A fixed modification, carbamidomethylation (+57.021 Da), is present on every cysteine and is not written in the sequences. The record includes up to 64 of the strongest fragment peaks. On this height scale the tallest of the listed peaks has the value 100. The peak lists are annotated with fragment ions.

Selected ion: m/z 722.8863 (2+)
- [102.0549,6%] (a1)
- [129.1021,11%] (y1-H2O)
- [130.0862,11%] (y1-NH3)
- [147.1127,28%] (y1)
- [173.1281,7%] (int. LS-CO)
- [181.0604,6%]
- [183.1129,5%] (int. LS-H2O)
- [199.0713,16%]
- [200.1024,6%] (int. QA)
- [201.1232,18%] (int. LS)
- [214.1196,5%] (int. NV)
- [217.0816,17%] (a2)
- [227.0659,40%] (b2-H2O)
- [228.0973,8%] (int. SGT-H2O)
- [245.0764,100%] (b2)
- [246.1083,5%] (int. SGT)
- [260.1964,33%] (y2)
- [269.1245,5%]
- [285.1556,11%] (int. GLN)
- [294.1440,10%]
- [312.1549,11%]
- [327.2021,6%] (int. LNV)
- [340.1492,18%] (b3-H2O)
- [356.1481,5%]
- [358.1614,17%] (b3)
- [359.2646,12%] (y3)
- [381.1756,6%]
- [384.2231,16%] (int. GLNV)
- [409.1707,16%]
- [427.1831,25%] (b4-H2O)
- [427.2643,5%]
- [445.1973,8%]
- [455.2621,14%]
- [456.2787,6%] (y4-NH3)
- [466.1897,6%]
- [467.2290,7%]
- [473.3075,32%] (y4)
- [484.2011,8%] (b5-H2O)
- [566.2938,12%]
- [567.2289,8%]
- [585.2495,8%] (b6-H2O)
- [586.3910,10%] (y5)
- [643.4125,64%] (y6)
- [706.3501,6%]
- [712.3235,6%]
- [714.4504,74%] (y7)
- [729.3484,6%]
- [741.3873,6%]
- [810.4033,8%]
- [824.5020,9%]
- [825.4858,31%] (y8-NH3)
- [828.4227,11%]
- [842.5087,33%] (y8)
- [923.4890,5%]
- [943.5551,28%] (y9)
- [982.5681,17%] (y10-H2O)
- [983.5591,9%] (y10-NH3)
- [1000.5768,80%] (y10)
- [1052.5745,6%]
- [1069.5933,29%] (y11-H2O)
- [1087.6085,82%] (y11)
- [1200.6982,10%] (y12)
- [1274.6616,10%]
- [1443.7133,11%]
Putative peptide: EDLSGTQAGLNVIK
Probability: 0.99
PTMs: none; Calculated monoisotopic mass: 1443.7569 Da; Neutral mass: 1443.758 Da

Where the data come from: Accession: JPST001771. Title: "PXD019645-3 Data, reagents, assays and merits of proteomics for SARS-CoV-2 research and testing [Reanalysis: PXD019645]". Sample details: material: cells. The sample was digested using trypsin. Measurements were performed with Orbitrap Fusion Lumos as the instrument.